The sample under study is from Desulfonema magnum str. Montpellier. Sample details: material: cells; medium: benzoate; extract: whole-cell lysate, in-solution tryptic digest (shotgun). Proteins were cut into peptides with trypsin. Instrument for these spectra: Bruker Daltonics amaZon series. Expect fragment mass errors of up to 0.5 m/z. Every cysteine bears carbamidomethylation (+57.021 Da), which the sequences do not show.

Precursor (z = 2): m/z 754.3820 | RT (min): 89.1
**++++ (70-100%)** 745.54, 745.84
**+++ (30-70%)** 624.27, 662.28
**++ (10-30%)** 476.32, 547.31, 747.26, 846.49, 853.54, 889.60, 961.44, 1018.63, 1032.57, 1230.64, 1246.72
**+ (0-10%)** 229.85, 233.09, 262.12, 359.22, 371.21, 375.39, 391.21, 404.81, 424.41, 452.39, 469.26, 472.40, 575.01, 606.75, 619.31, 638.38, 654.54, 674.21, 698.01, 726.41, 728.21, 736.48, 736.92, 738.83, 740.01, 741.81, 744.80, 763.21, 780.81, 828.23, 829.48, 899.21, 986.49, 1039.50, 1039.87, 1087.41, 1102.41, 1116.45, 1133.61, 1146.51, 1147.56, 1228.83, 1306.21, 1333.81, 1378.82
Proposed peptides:
  IFTQEQVDATLSR	0.99
Modifications: none | Formula: C65H106N18O23 | Monoisotopic mass: 1506.7678 Da | Backbone bonds with an ion: 12 of 12 | Measured neutral mass: 1506.749 Da | Order taken from the database: none
Explained peaks:
233.09,a2
262.12,y2
375.39,y3
472.40,b4-H2O
476.32,y4
547.31,y5
619.31,b5
624.27,y11^2
662.28,y6
698.01,y12^2
745.54,precursor-H2O^2
747.26,b6
829.48,b7-NH3
846.49,b7
889.60,y8
961.44,b8
1018.63,y9
1032.57,b9
1116.45,b10-NH3
1133.61,b10
1146.51,y10
1147.56,y10 iso1
1230.64,y11-NH3
1246.72,b11
1333.81,b12